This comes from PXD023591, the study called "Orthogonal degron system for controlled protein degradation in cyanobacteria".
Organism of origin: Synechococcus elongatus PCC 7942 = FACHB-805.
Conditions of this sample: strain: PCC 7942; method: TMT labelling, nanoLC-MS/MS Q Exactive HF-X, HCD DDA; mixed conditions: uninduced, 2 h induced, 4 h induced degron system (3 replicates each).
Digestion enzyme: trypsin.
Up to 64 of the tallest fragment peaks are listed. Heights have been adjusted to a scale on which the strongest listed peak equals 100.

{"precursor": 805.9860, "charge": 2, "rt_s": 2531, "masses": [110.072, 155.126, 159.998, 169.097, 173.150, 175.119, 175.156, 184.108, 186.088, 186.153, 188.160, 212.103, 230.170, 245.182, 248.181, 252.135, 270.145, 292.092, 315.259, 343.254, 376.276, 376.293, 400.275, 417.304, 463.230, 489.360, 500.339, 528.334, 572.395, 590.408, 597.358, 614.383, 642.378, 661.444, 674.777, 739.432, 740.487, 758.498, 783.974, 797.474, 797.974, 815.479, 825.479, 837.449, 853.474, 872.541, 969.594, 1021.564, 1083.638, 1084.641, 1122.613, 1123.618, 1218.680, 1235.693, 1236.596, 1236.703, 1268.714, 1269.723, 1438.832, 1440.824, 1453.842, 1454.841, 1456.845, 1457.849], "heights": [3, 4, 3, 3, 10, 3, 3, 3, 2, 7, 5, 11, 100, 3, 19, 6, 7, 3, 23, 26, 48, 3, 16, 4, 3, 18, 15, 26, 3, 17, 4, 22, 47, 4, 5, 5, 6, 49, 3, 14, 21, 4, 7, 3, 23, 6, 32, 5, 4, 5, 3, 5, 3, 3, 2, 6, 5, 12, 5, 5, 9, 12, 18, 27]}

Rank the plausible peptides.
1. (+229.16)-IGQNPNPATIK(+229.16) - very strong, 99%

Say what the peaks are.
230.170 -> cleaved tag; 758.498 -> y5; 376.276 -> y1; 642.378 -> b4; 969.594 -> y7; 343.254 -> b1; 528.334 -> b3; 853.474 -> b6; 315.259 -> a1; 614.383 -> a4; 797.974 -> precursor-NH3 2+ iso1; 489.360 -> y2; 590.408 -> y3; 400.275 -> b2; 500.339 -> a3; 797.474 -> precursor-NH3 2+; 212.103 -> internal-NP; 825.479 -> a6; 270.145 -> internal-PAT; 872.541 -> y6; 740.487 -> y5-H2O; 252.135 -> internal-PAT-H2O; 1268.714 -> y10; 739.432 -> b5; 1021.564 -> b8; 1084.641 -> y8 iso1; 661.444 -> y4; 1083.638 -> y8; 1218.680 -> b10-NH3; 1235.693 -> b10; 1122.613 -> b9; 572.395 -> y3-H2O; 184.108 -> internal-NP-CO; 169.097 -> internal-PA; 186.088 -> internal-GQ

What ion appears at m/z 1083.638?
The identity of the m/z 1083.638 peak is y8: the last 8 residues (NPNPATIK), charge 1+.

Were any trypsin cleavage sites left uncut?
None.

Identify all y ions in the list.
y1, y2, y3, y4, y5, y6, y7, y8 and y10.